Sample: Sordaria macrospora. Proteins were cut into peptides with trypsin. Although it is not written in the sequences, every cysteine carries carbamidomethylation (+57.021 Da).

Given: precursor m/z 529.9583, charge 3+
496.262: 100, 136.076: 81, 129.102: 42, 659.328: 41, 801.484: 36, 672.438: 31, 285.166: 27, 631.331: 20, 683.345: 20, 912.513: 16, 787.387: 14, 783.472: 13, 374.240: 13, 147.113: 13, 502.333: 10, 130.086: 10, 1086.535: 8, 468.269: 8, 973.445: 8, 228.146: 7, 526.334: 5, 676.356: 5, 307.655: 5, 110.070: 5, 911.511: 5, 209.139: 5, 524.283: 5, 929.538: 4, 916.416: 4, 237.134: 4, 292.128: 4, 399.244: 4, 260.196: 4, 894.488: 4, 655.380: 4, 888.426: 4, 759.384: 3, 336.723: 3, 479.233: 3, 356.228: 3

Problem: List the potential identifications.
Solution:
1. RAGPNYQEGLKNLK, 99%

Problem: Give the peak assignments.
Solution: 147.113 [y1], 260.196 [y2], 374.240 [y3], 502.333 [y4], 672.438 [y6], 336.723 [y6++], 801.484 [y7], 929.538 [y8], 228.146 [b2], 285.166 [b3], 496.262 [b5], 659.328 [b6], 787.387 [b7], 916.416 [b8], 973.445 [b9], 1086.535 [b10], 129.102 [y1-H2O], 130.086 [y1-NH3], 356.228 [y3-H2O], 783.472 [y7-H2O], 912.513 [y8-NH3], 479.233 [b5-NH3], 468.269 [a5], 631.331 [a6], 759.384 [a7], 888.426 [a8], 524.283 [prec-NH3+++], 292.128 [internal-YQ], 136.076 [immonium Y]

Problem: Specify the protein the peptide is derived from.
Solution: ATP citrate synthase (acl2, A0A8S8ZNP2), residues 432 to 445.

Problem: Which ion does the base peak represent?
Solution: The ion b5 accounts for m/z 496.262: the first 5 residues (RAGPN), charge 1+.